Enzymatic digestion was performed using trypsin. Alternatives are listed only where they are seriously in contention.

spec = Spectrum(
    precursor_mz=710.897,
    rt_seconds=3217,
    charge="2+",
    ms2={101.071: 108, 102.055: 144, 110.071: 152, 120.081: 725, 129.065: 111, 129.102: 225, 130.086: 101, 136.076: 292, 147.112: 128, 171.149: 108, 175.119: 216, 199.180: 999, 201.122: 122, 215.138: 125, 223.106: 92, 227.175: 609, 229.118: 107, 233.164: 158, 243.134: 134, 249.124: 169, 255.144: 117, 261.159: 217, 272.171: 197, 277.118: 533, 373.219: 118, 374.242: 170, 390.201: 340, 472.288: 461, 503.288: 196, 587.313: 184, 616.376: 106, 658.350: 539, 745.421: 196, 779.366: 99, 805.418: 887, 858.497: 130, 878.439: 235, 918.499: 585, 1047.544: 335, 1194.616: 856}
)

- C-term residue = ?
  It is arginine (R).

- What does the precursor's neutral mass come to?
  Take the m/z, subtract 1.00728, multiply what remains by 2, and you get 1419.779 Da.

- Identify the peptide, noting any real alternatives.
  IIFELFADVTPR (99%)

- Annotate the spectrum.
  175.12: y1; 272.17: y2; 373.22: y3; 472.29: y4; 587.31: y5; 658.35: y6; 805.42: y7; 918.50: y8; 1047.54: y9; 1194.62: y10; 227.18: b2; 374.24: b3; 503.29: b4; 616.38: b5; 255.14: y2-NH3; 745.42: b6-H2O; 199.18: a2; 201.12: internal VT; 215.14: internal EL-CO; 233.16: internal IF-CO; 243.13: internal EL; 249.12: internal FE-CO; 261.16: internal IF; 277.12: internal FE; 390.20: internal IFE; 102.06: E immonium; 120.08: F immonium

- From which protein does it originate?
  Peptidyl-prolyl cis-trans isomerase (11444406, G7JPK2, Medicago truncatula), residues 20 to 31.

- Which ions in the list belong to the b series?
  b2, b3, b4 and b5.